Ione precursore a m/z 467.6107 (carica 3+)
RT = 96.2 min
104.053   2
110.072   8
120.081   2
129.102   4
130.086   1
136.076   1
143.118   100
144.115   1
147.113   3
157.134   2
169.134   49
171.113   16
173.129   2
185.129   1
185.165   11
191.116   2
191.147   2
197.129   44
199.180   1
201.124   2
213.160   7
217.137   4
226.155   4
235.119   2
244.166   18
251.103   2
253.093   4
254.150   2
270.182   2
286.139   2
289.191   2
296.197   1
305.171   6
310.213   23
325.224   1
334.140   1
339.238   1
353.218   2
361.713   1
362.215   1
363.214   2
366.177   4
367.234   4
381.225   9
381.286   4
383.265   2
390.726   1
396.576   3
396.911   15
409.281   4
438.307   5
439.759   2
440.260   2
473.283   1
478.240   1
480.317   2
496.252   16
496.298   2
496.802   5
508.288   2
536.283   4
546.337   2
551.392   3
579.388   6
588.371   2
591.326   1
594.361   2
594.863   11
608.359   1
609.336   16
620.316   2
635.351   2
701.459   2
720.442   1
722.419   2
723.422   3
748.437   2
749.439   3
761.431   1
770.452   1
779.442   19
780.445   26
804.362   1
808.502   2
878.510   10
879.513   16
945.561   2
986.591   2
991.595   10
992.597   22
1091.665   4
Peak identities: 147.113 (y1 +K), 244.166 (y2 +P), 381.225 (y3 +H), 191.116 (y3²⁺), 496.252 (y4 +D), 609.336 (y5 +L), 305.171 (y5²⁺), 722.419 (y6 +L), 361.713 (y6²⁺), 779.442 (y7 +G), 878.510 (y8 +V), 439.759 (y8²⁺), 991.595 (y9 +L), 496.298 (y9²⁺), 594.361 (y11²⁺ +PV), 396.576 (y11³⁺), 129.102 (y1-H2O), 130.086 (y1-NH3), 226.155 (y2-H2O), 363.214 (y3-H2O), 478.240 (y4-H2O), 591.326 (y5-H2O), 761.431 (y7-H2O), 270.182 (internal LVG), 310.213 (internal IPV), 366.177 (internal LDH), 383.265 (internal LVGL), 409.281 (internal PVLV), 579.388 (internal PVLVGL), 110.072 (imm H)
ID: (+43.01)-GIPVLVGLLDHPK
Confidence in the match: strong
PTMs: carbamylation on the N-terminus; Calculated monoisotopic mass: 1399.8187 Da; Precursor mass error: -6.0 ppm; Cleavages seen: 10 of 12; Protein: Catenin delta-1 (CTNND1, O60716); Position in protein: 409-421; Measured neutral mass: 1399.810 Da; Order not shown by the fragments: G1-I2, P3-V4

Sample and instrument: The material is from Homo sapiens. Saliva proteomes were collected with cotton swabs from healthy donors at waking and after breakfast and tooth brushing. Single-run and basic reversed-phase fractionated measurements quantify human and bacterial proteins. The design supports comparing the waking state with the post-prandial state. Sample conditions: material: saliva; clinical group: healthy; fraction: 6. Protein digestion was performed with trypsin. MS/MS fragmentation: HCD.